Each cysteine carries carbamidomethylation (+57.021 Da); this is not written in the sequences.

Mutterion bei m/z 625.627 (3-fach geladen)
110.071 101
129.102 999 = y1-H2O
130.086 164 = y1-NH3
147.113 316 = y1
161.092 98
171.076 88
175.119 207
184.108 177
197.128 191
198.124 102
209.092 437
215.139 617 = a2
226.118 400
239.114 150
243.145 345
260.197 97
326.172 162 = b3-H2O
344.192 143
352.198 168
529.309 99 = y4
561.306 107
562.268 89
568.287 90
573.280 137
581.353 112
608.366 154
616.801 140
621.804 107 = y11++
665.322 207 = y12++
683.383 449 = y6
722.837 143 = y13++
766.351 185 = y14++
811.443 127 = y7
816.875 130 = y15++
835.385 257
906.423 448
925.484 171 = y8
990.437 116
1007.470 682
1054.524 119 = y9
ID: ELTSDSSTENQGPPREK, probability 0.99
Modifications: none | Chemical formula: C75H123N23O33 | Theoretical neutral mass: 1873.8654 Da
Probably co-isolated: NKTAGEEEMIK (2+), giving b2 243.145, y2 260.197, b3 344.192, y7 835.385, y8 906.423, y9 1007.470

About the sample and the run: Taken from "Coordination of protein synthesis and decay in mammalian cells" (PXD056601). The sample was sourced from Mus musculus. Proteins were proteolysed with trypsin. Data were collected with HCD fragmentation on Orbitrap Exploris 480.